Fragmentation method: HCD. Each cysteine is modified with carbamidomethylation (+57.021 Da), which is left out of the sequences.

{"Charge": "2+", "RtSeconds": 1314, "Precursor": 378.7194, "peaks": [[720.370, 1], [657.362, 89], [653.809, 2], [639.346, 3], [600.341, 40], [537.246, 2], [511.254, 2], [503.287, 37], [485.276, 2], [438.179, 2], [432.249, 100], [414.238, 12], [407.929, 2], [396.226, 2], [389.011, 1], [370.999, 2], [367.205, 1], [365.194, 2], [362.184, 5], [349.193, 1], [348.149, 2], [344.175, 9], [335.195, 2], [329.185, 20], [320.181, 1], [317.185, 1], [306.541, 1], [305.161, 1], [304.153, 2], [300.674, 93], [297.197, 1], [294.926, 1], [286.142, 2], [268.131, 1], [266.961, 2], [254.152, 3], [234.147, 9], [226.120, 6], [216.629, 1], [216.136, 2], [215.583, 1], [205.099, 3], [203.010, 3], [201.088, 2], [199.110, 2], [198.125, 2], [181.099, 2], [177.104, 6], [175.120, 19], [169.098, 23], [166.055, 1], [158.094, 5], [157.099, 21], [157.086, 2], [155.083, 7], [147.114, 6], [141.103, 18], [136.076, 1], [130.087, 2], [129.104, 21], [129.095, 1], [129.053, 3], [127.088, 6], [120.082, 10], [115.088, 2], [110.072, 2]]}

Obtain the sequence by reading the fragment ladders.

Since the precursor at m/z 378.7194 has charge 2+, its neutral mass is 755.424 Da.

y-ion ladder, read starting at the C-terminus, from H2O plus a proton (19.018):
y1 147.114: +128.096 = K
y2 234.147: +87.033 = S
y3 335.195: +101.048 = T
y4 432.249: +97.054 = P
y5 503.287: +71.038 = A
y6 600.341: +97.054 = P
y7 657.362: +57.021 = G
From the last y ion to the whole peptide (MH+): 99.07 = V

In the b series, reading runs from the N-terminus and begins at a proton (1.007):
b? 157.099: +156.092 = a gap consistent with R, or G + V
b? 254.152: +97.053 = P

The sequence assigned to this spectrum is VGPAPTSK, and its computed mass is 755.418 Da.

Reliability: 99%
Fragment ions: 127.09 is GP-CO internal, 129.10 is a2, 130.09 is y1-NH3, 141.10 is PA-CO internal, 147.11 is y1, 155.08 is GP internal, 157.10 is b2, 169.10 is PA internal, 181.10 is PT-H2O internal, 199.11 is PT internal, 216.14 is y2-H2O, 216.63 is y4^2, 226.12 is GPA internal, 234.15 is y2, 254.15 is b3, 268.13 is PTS-H2O internal, 286.14 is PTS internal, 300.67 is y6^2, 317.19 is y3-H2O, 320.18 is y7-H2O^2, 329.19 is y7^2, 335.20 is y3, 414.24 is y4-H2O, 432.25 is y4, 485.28 is y5-H2O, 503.29 is y5, 600.34 is y6, 639.35 is y7-H2O, 657.36 is y7